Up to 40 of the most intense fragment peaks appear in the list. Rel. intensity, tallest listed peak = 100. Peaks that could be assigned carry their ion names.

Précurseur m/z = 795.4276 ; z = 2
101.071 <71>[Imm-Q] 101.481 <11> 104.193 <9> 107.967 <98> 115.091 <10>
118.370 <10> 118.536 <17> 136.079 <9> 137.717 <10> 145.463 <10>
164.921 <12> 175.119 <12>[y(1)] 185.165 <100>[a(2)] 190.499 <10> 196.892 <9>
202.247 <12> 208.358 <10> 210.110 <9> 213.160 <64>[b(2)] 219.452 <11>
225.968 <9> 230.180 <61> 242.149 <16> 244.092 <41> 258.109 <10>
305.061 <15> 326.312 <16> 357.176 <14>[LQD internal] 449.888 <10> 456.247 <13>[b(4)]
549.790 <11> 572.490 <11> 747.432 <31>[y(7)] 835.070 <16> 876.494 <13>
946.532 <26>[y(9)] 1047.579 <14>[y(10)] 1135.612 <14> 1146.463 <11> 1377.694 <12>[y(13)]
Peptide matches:
#1 VLQDSTAQTASTLVR	probable, 90%
Modified residues: none | Theoretical neutral mass: 1588.8420 Da | Error: -0.9 ppm | Cleavages seen: 6 of 14 | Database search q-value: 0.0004 | Protein match: Holliday junction recognition protein (Hjurp, Q6PG16) | Neutral mass: 1588.841 Da

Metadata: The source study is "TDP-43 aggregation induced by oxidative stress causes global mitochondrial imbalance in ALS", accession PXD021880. Biological source: Mus musculus. Proteolysis: trypsin. Instrument | Q Exactive HF. These are deconvoluted peaks, so an ion of higher charge, the precursor included, can appear at its 1+ m/z.